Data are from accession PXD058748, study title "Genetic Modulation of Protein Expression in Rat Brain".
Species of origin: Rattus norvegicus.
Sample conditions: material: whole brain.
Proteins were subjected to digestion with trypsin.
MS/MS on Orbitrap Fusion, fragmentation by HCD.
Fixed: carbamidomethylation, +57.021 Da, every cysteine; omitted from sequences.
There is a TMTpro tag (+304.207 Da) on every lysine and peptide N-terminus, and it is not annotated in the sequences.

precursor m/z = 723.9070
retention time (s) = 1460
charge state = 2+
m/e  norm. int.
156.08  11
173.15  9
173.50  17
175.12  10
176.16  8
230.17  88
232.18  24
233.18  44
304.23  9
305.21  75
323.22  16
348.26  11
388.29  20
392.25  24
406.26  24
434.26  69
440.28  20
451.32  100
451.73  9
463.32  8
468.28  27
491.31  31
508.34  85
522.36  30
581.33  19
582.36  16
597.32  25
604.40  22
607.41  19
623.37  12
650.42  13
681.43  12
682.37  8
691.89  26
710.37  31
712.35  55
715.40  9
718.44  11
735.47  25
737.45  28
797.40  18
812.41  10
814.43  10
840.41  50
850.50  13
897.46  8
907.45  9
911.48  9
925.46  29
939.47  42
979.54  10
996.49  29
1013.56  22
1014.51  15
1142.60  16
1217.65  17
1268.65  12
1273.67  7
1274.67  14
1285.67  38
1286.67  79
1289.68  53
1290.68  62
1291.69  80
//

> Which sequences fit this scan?
EFESQAK, 0.99

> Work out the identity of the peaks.
451.32  y1
305.21  whole tag
434.26  b1
710.37  b3
522.36  y2
996.49  b6
925.46  b5
737.45  y4
406.26  a1
1013.56  y6
581.33  b2
797.40  b4
650.42  y3
715.40  precursor-NH3^2
907.45  b5-H2O
682.37  a3
897.46  a5